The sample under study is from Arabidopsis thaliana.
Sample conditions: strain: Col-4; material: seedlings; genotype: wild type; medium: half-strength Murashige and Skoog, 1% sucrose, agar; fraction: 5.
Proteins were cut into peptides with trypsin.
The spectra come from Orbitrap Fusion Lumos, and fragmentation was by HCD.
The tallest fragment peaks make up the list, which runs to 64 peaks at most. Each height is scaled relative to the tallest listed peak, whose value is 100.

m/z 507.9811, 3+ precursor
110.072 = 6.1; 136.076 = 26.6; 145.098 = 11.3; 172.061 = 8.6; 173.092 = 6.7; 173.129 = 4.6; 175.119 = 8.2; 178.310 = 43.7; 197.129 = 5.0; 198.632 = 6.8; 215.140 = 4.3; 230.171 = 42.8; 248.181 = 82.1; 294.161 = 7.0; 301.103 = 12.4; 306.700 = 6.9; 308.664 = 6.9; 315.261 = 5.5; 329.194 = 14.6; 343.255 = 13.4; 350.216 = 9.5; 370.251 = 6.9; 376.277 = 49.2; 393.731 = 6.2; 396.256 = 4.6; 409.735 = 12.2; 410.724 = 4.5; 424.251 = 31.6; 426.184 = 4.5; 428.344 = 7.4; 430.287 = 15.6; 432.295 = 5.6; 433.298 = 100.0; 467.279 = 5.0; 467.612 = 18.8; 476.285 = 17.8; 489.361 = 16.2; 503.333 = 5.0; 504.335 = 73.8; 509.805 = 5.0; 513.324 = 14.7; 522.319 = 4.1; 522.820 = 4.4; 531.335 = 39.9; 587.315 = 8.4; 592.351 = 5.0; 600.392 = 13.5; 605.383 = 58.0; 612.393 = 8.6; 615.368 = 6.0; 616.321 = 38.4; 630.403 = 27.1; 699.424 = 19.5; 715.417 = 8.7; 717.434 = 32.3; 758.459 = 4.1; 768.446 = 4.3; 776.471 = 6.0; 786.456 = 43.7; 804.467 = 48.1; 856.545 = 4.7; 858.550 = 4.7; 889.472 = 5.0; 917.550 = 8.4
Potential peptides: {"[TMT6plex]-TVTVSSLTAGK[TMT6plex]": 0.99}
Modified residues: a TMT 6/10/11-plex tag on the N-terminus and a TMT 6/10/11-plex tag on K11
Elemental formula: C61[13C]8H122N14[15N]2O21
Bond coverage: 9 of 10
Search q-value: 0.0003
Source protein: Peroxiredoxin-2E, chloroplastic (PRXIIE, Q949U7)
Species: Arabidopsis thaliana
Neutral mass: 1520.921 Da
Labelled peaks: 145.098 int(TA-CO); 173.092 int(TA); 197.129 int(LT-H2O); 215.140 int(LT); 230.171 cleaved tag; 376.277 y1; 430.287 b2; 433.298 y2; 504.335 y3; 513.324 b3-H2O; 531.335 b3; 605.383 y4; 612.393 b4-H2O; 630.403 b4; 699.424 b5-H2O; 717.434 b5; 776.471 a6; 786.456 b6-H2O; 804.467 b6; 917.550 b7